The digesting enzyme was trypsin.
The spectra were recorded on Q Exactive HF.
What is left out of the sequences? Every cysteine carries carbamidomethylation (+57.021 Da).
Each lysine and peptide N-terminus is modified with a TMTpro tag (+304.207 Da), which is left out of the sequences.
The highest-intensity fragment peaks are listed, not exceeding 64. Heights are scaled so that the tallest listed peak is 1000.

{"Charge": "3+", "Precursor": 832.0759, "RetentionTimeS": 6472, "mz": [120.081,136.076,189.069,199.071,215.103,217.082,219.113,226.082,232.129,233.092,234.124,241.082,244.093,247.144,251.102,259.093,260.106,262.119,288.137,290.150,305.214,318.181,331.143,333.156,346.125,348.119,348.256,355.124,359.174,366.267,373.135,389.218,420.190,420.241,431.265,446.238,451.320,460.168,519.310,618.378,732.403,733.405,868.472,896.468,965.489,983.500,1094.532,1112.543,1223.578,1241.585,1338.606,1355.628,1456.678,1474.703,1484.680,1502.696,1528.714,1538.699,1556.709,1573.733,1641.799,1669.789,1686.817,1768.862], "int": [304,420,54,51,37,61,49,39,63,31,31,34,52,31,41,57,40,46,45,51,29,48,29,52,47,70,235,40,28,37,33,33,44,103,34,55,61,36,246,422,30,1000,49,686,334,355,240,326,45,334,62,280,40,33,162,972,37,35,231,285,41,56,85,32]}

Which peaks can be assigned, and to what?
y2 at 232.129 | y4 at 420.190 | b1 at 420.241 | b2 at 519.310 | b3 at 618.378 | b4 at 733.405 | b5 at 896.468 | b6 at 983.500 | b7 at 1112.543 | b8 at 1241.585 | b9 at 1355.628 | b10 at 1502.696 | b11 at 1573.733 | b12 at 1686.817 | y2-NH3 at 215.103 | b6-H2O at 965.489 | b7-H2O at 1094.532 | b8-H2O at 1223.578 | b9-NH3 at 1338.606 | b10-H2O at 1484.680 | b11-NH3 at 1556.709 | b12-NH3 at 1669.789 | b13-NH3 at 1768.862 | a5 at 868.472 | a10 at 1474.703 | internal MG at 189.069 | internal SE-H2O at 199.071 | internal SE at 217.082 | internal FA at 219.113 | internal EN-H2O at 226.082 | internal YS-H2O at 233.092 | internal NF-CO at 234.124 | internal EE-H2O at 241.082 | internal EN at 244.093 | internal VF at 247.144 | internal YS at 251.102 | internal EE at 259.093 | internal AMG at 260.106 | internal NF at 262.119 | internal MGV at 288.137 | internal FAA at 290.150 | internal VFA at 318.181 | internal AAMG at 331.143 | internal NFA at 333.156 | internal SEE at 346.125 | internal EEN-H2O at 355.124 | internal AMGV at 359.174 | internal EEN at 373.135 | internal VFAA at 389.218 | internal FAIV at 431.265 | internal NFAI at 446.238 | internal SEEN at 460.168 | Imm-F at 120.081 | Imm-Y at 136.076 | intact tag at 305.214

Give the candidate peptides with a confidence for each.
DVVDYSEENFAIVFAAMGVN
How sure: 0.99

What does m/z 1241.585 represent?
Assignment for m/z 1241.585: b8, i.e. the first 8 residues (DVVDYSEE), charge 1+.